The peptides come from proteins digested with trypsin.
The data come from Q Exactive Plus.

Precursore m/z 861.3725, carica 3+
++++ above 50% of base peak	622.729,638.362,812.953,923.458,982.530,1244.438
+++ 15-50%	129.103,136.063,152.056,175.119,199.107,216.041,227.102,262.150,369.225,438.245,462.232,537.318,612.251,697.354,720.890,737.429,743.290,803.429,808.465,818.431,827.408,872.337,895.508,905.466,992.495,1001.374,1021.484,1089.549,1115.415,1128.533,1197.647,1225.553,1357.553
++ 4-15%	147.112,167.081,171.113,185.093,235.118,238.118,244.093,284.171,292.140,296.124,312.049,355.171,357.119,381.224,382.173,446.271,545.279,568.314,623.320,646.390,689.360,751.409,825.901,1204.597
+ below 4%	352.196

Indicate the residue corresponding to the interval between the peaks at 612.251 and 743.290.
A difference of 131.039 is observed; it matches methionine (M), residue mass 131.040.

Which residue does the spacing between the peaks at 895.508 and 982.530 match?
Delta = 87.022; match: serine (S) (residue mass 87.032).

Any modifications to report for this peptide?
Yes, it is modified: cyclisation to pyroglutamate on the N-terminus, carbamidomethylation on C5 and phosphorylation on Y12.

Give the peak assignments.
m/z 129.103: y1-H2O
m/z 147.112: y1
m/z 216.041: imm(Y(ph))
m/z 284.171: y2
m/z 292.140: int. GPH
m/z 355.171: b3
m/z 369.225: y7²⁺
m/z 381.224: y3
m/z 438.245: y4
m/z 537.318: y5
m/z 612.251: b5
m/z 622.729: b10²⁺
m/z 638.362: y6
m/z 737.429: y7
m/z 743.290: b6
m/z 808.465: y8
m/z 872.337: b7
m/z 895.508: y9
m/z 982.530: y10
m/z 1001.374: b8
m/z 1115.415: b9
m/z 1225.553: y11
m/z 1357.553: b11

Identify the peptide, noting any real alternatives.
[Gln->pyro-Glu]-QSRPC[Carbamidomethyl]MEENELY[Phospho]SSAVTVGPHK
Confidence: 0.98

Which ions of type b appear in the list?
b3, b5, b6, b7, b8, b9, b10 and b11.

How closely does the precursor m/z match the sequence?
A theoretical m/z of 861.3732 puts the error at -0.8 ppm.

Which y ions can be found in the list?
y1, y2, y3, y4, y5, y6, y7, y8, y9, y10 and y11.